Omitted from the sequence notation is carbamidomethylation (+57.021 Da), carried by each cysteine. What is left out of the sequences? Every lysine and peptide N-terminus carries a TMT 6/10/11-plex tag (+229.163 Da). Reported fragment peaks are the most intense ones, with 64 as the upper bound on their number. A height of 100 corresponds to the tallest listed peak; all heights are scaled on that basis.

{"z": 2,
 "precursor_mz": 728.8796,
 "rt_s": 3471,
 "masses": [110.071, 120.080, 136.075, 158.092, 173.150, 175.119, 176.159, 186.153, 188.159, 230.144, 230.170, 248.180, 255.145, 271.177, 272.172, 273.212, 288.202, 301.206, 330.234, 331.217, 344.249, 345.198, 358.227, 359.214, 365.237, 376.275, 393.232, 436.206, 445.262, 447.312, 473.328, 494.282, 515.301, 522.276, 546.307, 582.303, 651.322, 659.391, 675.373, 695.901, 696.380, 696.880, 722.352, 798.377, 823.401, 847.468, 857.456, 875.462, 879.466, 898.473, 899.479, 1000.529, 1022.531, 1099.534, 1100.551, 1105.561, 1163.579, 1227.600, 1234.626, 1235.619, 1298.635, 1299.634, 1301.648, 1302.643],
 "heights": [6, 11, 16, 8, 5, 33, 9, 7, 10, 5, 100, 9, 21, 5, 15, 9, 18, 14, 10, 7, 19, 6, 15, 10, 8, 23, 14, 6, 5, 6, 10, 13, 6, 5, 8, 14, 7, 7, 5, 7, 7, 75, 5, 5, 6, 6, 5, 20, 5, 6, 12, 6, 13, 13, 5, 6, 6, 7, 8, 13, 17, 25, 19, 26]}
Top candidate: QSTLSEFYPR, probability 0.90
Modifications: only the fixed ones
Theoretical neutral mass: 1455.7561 Da
Share of listed intensity explained: 39%
Peptide ends: one end was not made by the enzyme
Annotation: {"120.080": "imm F", "136.075": "imm Y", "158.092": "y1-NH3", "175.119": "y1", "230.170": "cleaved tag", "255.145": "y2-NH3", "272.172": "y2", "330.234": "a1", "358.227": "b1", "445.262": "b2", "546.307": "b3", "582.303": "y4", "659.391": "b4", "798.377": "y6", "847.468": "a6", "857.456": "b6-H2O", "875.462": "b6", "1022.531": "b7", "1099.534": "y9"}

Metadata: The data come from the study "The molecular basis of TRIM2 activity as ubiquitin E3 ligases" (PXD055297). Species listed for the study: Homo sapiens and Mus musculus. The sample: method: TMT isobaric labelling, high pH reversed-phase fractionation, nanoLC-MS/MS DDA; fraction: fraction 11. Protease: trypsin. Fragmentation = HCD.